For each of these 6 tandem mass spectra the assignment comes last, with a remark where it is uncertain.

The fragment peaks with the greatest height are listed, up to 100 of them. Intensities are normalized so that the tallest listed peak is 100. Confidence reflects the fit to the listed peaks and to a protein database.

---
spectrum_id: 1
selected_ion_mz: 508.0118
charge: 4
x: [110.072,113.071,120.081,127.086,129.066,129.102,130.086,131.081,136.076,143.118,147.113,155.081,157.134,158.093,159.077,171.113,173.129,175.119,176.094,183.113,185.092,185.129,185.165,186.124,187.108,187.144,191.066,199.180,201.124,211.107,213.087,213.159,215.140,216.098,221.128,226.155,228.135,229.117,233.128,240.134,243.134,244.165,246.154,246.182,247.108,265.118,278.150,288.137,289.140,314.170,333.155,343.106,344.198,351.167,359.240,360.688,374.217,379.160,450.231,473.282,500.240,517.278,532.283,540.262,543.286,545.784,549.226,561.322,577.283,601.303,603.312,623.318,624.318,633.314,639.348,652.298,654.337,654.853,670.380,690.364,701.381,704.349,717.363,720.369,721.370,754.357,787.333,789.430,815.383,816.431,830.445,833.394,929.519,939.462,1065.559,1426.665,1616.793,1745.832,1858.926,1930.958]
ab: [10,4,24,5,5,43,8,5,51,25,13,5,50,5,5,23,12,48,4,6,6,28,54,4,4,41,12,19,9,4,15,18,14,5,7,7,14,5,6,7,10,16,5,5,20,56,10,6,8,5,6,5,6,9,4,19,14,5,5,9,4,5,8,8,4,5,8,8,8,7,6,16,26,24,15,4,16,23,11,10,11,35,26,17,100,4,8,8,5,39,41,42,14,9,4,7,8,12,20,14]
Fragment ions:
m/z 175.119: y1
m/z 246.154: y2
m/z 359.240: y3
m/z 344.198: y6++
m/z 816.431: y7
m/z 1616.793: y14
m/z 1745.832: y15
m/z 1858.926: y16
m/z 171.113: b2
m/z 158.093: y1-NH3
m/z 143.118: a2
First choice: VALEAC(+57.02)VQARN(+0.98)EGRDLAR
Estimated probability: 60%
Other candidates: VALEAC(+57.02)VQ(+0.98)ARNEGRDLAR (15%)
Too few site-determining ions to place the modification firmly.

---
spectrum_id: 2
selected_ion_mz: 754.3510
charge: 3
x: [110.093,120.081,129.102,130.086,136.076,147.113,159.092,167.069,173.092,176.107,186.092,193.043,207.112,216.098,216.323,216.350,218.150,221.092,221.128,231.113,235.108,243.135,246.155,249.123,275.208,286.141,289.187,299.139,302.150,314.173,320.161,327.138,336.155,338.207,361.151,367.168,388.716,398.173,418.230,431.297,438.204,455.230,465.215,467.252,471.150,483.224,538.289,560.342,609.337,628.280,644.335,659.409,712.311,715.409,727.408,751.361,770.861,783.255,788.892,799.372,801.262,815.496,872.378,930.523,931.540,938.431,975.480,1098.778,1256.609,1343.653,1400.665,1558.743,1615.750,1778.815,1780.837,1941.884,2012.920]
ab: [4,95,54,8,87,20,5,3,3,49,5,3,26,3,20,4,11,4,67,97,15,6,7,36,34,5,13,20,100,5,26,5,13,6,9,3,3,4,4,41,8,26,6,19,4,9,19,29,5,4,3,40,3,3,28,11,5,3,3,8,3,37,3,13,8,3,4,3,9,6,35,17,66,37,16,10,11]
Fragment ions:
m/z 147.113: y1
m/z 275.208: y2
m/z 431.297: y4
m/z 560.342: y5
m/z 659.409: y6
m/z 815.496: y8
m/z 930.523: y9
m/z 1256.609: y13
m/z 1343.653: y14
m/z 1400.665: y15
m/z 751.361: y16++
m/z 1558.743: y17
m/z 1615.750: y18
m/z 1778.815: y19
m/z 1941.884: y20
m/z 2012.920: y21
m/z 249.123: b2
m/z 320.161: b3
m/z 483.224: b4
m/z 129.102: y1-H2O
m/z 130.086: y1-NH3
m/z 770.861: y17-H2O++
m/z 799.372: y18-H2O++
m/z 231.113: b2-H2O
m/z 302.150: b3-H2O
m/z 465.215: b4-H2O
m/z 628.280: b5-H2O
m/z 221.128: a2
m/z 455.230: a4
m/z 173.092: int. TA
m/z 207.112: int. AY-CO
m/z 216.098: int. GGT
m/z 221.092: int. YG
m/z 235.108: int. AY
m/z 286.141: int. VEG
m/z 336.155: int. TAY
m/z 398.173: int. AYY
m/z 120.081: F immonium
m/z 136.076: Y immonium
First choice: FTAYYGGTGSD(-18.01)GGDDGVVEGVKK
Estimated probability: 40%
Other candidates: FTAYYGGTGSDGGD(-18.01)DGVVEGVKK (40%); FTAYYGGTGS(-18.01)DGGDDGVVEGVKK (5%)
Too few site-determining ions to place the modification firmly.

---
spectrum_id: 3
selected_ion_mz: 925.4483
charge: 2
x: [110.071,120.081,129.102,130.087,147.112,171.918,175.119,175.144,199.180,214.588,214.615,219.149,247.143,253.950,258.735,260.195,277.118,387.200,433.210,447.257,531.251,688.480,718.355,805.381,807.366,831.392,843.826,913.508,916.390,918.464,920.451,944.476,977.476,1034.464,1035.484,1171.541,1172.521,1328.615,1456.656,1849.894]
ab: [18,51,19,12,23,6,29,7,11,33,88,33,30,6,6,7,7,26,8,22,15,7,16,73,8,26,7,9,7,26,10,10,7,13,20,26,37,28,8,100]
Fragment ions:
m/z 175.119: y1
m/z 387.200: y3
m/z 531.251: y5
m/z 807.366: y7
m/z 920.451: y8
m/z 1035.484: y9
m/z 1172.521: y10
m/z 1328.615: y12
m/z 1456.656: y13
m/z 247.143: b2
m/z 219.149: a2
m/z 1849.894: p
m/z 110.071: H immonium
m/z 120.081: F immonium
First choice: FVFQGVHDIFQ(+0.98)GSPDR
Estimated probability: 98%

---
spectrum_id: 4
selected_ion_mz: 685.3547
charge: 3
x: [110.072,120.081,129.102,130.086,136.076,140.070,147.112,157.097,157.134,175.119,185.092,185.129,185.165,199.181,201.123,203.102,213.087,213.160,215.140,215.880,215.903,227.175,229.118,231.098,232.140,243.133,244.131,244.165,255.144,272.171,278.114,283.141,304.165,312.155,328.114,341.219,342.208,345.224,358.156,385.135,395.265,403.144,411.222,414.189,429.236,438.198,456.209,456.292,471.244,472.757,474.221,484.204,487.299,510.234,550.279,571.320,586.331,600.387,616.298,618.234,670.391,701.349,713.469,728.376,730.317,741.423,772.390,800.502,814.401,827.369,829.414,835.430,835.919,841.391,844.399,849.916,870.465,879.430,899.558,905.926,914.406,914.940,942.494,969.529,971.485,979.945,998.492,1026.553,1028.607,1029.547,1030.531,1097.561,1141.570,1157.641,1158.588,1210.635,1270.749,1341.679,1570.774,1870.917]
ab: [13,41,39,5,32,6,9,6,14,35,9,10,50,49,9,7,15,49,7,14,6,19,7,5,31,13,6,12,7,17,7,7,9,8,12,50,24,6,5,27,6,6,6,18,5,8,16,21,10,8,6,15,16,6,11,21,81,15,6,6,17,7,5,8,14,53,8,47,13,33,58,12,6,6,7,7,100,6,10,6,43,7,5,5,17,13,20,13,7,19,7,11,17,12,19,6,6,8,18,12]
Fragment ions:
m/z 175.119: y1
m/z 998.492: y8
m/z 1097.561: y9
m/z 1210.635: y10
m/z 1341.679: y11
m/z 849.916: y14++
m/z 227.175: b2
m/z 844.399: b7
m/z 841.391: y14-NH3++
m/z 905.926: y15-NH3++
m/z 199.181: a2
m/z 110.072: H immonium
m/z 136.076: Y immonium
First choice: LLEYGHMLVQEQD(-18.01)NVKR
Estimated probability: 30%
Other candidates: LLEYGHMLVQE(-18.01)QDNVKR (5%)
Too few site-determining ions to place the modification firmly.

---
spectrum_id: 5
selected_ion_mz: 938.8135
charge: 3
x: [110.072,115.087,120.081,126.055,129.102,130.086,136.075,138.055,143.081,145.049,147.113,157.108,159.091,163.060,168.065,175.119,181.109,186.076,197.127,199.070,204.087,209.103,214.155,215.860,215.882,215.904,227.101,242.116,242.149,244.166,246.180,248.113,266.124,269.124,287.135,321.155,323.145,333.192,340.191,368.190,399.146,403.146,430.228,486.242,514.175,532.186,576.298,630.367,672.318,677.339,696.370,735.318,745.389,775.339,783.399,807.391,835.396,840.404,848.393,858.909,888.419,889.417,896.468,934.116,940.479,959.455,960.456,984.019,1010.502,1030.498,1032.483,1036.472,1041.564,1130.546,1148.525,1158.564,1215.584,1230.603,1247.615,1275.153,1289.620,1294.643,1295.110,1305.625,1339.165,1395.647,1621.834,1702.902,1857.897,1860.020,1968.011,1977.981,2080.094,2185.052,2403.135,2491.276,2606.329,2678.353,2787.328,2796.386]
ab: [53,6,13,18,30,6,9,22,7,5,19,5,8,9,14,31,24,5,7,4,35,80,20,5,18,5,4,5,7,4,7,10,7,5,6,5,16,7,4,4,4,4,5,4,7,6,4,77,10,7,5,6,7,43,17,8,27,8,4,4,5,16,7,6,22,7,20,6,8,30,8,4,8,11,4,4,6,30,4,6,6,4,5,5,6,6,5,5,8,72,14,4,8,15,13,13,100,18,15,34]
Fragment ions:
m/z 175.119: y1
m/z 630.367: y5
m/z 745.389: y6
m/z 984.019: y17++
m/z 2080.094: y18
m/z 1275.153: y22++
m/z 2606.329: y23
m/z 1339.165: y24++
m/z 209.103: b2
m/z 266.124: b3
m/z 323.145: b4
m/z 735.318: b7
m/z 848.393: b8
m/z 2185.052: b20
m/z 157.108: y1-H2O
m/z 287.135: y2-NH3
m/z 1294.643: y23-H2O++
m/z 248.113: b3-H2O
m/z 1230.603: b12-H2O
m/z 1247.615: b23-NH3++
m/z 181.109: a2
m/z 696.370: int. PWELGL
m/z 110.072: H immonium
m/z 159.091: W immonium
First choice: HAGGPWELGLTETHQTLIQN(+0.98)GLRER
Estimated probability: 90%

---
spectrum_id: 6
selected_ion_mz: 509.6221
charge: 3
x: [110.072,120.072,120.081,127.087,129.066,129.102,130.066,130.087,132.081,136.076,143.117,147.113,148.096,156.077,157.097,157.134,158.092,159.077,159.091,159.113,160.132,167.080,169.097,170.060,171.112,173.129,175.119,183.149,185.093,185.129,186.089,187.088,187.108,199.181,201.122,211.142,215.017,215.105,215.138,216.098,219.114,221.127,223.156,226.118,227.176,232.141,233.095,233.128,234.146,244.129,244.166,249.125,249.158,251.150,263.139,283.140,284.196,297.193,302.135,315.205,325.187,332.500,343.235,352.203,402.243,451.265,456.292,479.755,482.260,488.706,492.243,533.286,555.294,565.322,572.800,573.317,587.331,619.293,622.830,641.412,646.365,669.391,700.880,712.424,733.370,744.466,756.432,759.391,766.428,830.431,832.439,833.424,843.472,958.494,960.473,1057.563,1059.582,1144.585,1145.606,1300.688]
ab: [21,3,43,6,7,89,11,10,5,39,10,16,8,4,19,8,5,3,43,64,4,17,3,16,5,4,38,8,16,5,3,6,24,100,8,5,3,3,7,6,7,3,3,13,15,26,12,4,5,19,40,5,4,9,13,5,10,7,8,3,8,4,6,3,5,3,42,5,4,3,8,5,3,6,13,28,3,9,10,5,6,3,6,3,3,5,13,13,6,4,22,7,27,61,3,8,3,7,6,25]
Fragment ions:
m/z 175.119: y1
m/z 456.292: y4
m/z 641.412: y6
m/z 756.432: y7
m/z 843.472: y8
m/z 958.494: y9
m/z 479.755: y9++
m/z 1057.563: y10
m/z 1144.585: y11
m/z 572.800: y11++
m/z 1300.688: y13
m/z 227.176: b2
m/z 284.196: b3
m/z 158.092: y1-NH3
m/z 199.181: a2
m/z 226.118: int. GVS-H2O
m/z 244.129: int. GVS
m/z 297.193: int. KPA
m/z 302.135: int. SVD
First choice: IIGVSVDSS(+27.99)GKPALR
Estimated probability: 90%

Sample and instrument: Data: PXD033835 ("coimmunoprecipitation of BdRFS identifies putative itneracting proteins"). The sample analysed here came from Brachypodium distachyon. Proteins were subjected to digestion with trypsin. Spectra from Q Exactive HF. Charge deconvolution was applied to those fragments whose charge was readable.